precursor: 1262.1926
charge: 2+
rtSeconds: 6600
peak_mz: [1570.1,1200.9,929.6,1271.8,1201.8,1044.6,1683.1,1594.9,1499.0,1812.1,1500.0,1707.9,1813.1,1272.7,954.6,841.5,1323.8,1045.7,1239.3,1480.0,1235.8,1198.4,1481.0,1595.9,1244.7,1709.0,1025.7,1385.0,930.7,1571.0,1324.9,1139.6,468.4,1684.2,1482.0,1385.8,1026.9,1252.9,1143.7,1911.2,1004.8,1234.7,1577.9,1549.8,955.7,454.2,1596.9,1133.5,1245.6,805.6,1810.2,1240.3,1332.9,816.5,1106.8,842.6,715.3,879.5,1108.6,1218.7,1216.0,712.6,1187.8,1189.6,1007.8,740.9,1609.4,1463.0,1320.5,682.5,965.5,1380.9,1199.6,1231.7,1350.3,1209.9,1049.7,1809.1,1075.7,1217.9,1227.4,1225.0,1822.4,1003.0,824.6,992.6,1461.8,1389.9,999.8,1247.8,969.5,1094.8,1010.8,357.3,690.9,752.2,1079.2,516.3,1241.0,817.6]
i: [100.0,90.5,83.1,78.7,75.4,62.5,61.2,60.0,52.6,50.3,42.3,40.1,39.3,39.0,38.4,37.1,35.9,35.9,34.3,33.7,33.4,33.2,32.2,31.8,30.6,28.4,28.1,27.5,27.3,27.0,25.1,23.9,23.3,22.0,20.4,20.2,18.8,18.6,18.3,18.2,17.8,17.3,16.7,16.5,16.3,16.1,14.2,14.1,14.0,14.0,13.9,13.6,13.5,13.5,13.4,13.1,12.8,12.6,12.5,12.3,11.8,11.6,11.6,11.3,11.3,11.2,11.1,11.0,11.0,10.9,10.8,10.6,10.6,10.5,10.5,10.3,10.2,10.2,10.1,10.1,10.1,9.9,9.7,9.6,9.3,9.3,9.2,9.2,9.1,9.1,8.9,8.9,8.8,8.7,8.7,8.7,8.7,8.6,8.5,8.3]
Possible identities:
#1 KGGSVSPVELANIAGVDITTEQPLK (confidence 99%)
Modified residues: none
Elemental formula: C110H187N29O38
Error: +4.5 ppm
Share of listed intensity explained: 74%
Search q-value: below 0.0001
Organism: Staphylococcus aureus
Measured neutral mass: 2522.371 Da
Assigned peaks: 357.3 = y3; 816.5 = y7; 929.6 = y8; 1044.6 = y9; 1143.7 = y10; 1200.9 = y11; 1271.8 = y12; 1385.0 = y13; 1499.0 = y14; 1570.1 = y15; 1683.1 = y16; 1812.1 = y17; 1911.2 = y18; 1004.8 = y19 2+; 1198.4 = y24 2+; 516.3 = b6; 712.6 = b8; 841.5 = b9; 954.6 = b10; 1025.7 = b11; 1139.6 = b12; 1252.9 = b13; 1323.8 = b14; 1380.9 = b15; 1480.0 = b16; 1594.9 = b17; 1707.9 = b18; 1809.1 = b19; 468.4 = y4-NH3; 1234.7 = b13-H2O; 1235.8 = b13-NH3; 1461.8 = b16-H2O; 1577.9 = b17-NH3; 817.6 = y7 iso1; 842.6 = b9 iso1; 930.7 = y8 iso1; 955.7 = b10 iso1; 1026.9 = b11 iso1; 1045.7 = y9 iso1; 1201.8 = y11 iso1; 1272.7 = y12 iso1; 1324.9 = b14 iso1; 1385.8 = y13 iso1; 1481.0 = b16 iso1; 1500.0 = y14 iso1; 1571.0 = y15 iso1; 1595.9 = b17 iso1; 1684.2 = y16 iso1; 1709.0 = b18 iso1; 1810.2 = b19 iso1; 1813.1 = y17 iso1

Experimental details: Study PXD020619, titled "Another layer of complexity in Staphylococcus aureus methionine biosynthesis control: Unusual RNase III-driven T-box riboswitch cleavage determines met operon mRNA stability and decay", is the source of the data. organism=Staphylococcus aureus subsp. aureus str. Newman. Recorded for this sample: strain: Newman; material: cells; medium: chemically defined medium without methionine; treatment: methionine addition after methionine deprivation; dose: 10 mM methionine; time: 240 min after methionine addition; method: Orbitrap Elite, label-free. The protease here was trypsin. Fragmentation mode: CID. The fragment scans are low resolution (about ±0.5 m/z).